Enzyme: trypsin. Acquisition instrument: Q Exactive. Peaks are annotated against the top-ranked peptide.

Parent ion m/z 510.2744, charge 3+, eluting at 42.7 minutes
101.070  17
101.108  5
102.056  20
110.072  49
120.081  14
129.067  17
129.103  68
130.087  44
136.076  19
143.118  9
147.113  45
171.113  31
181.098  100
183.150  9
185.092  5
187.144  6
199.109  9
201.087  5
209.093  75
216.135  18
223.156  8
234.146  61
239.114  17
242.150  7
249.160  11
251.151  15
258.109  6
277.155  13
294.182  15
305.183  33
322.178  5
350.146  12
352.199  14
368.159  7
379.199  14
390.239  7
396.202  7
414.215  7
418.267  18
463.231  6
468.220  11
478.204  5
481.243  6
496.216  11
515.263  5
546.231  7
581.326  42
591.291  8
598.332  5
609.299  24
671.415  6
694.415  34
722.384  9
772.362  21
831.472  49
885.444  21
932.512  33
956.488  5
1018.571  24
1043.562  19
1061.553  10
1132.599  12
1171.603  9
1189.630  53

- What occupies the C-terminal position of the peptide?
  K = lysine.

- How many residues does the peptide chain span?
  Peptide length = 14 residues.

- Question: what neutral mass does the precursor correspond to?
  1527.801 Da [(m/z − 1.00728) × 3].

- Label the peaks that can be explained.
  101.070 GA-CO internal; 101.108 K immonium; 102.056 a1; 110.072 H immonium; 129.067 GA internal; 129.103 y1-H2O; 130.087 y1-NH3; 136.076 Y immonium; 143.118 LG-CO internal; 147.113 y1; 171.113 LG internal; 199.109 a2; 201.087 AE internal; 209.093 b2-H2O; 216.135 y2-H2O; 223.156 HL-CO internal; 234.146 y2; 239.114 TH internal; 242.150 LGA internal; 249.160 LY-CO internal; 251.151 HL internal; 258.109 GAE internal; 277.155 LY internal; 305.183 y3; 322.178 b3-H2O; 350.146 ETH-H2O internal; 352.199 THL internal; 368.159 ETH internal; 379.199 b4-H2O; 390.239 LYL internal; 414.215 HLY internal; 418.267 y4; 481.243 ETHL internal; 515.263 THLY internal; 581.326 y5; 694.415 y6; 831.472 y7; 932.512 y8; 1043.562 y9-H2O; 1061.553 y9; 1132.599 y10; 1171.603 y11-H2O; 1189.630 y11

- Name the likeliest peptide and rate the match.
  * EPLGAETHLYLASK: 99%

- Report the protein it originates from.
  Putative sugar transporter subunit: ATP-binding component of ABC superfamily transporter (ycjV, A0A0B7H0P6, Treponema phagedenis), residues 310 to 323 (not unique: other genes encoding it, 1).